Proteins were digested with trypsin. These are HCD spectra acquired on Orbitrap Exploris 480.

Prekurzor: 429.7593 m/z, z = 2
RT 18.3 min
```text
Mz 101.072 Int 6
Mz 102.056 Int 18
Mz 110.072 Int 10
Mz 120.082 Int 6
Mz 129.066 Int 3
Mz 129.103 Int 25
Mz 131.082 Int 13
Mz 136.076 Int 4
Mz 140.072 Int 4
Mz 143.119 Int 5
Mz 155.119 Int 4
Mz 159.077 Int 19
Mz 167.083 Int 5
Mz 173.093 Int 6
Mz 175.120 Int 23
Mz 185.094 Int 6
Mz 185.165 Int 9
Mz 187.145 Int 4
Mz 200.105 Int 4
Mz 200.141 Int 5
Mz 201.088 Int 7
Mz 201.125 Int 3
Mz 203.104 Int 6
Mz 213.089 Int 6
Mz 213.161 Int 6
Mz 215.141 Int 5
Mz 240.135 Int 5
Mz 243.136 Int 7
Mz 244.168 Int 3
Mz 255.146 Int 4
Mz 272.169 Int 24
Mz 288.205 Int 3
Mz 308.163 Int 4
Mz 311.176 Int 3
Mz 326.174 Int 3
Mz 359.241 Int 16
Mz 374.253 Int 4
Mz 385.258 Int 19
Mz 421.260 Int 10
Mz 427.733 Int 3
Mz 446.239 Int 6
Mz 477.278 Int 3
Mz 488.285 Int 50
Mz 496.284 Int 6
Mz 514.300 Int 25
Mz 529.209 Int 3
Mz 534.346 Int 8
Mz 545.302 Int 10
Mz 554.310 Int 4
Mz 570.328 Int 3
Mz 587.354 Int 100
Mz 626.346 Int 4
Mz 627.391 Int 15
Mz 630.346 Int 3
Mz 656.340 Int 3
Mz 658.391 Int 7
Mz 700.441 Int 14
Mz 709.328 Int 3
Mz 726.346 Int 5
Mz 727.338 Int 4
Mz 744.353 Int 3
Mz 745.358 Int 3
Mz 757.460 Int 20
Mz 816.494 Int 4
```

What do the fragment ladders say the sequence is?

The neutral mass is 857.504 Da for the 2+ precursor at m/z 429.7593.

y-ion series, C-terminus onward, starting at 19.018 (water plus a proton):
y1 175.120: +156.102 = R
y2 288.205: +113.085 = L/I
y3 359.241: +71.036 = A
y4 488.285: +129.044 = E
y5 587.354: +99.069 = V
y6 700.441: +113.087 = L/I
y7 757.460: +57.019 = G
Step from the final y ion to the whole peptide (MH+): 101.05 = T

Record: peptide TGIVEALR, matched; mass 857.497 Da, calculated. The ladders do not distinguish L from I.

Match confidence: secure
Peak assignments: 587.354 = y5, 488.285 = y4, 175.120 = y1, 757.460 = y7, 159.077 = b2, 102.056 = Imm-E, 359.241 = y3, 700.441 = y6, 131.082 = a2, 185.165 = internal-IV-28, 201.088 = internal-EA, 173.093 = internal-EA-28, 213.161 = internal-IV, 244.168 = a3, 570.328 = y5-17, 288.205 = y2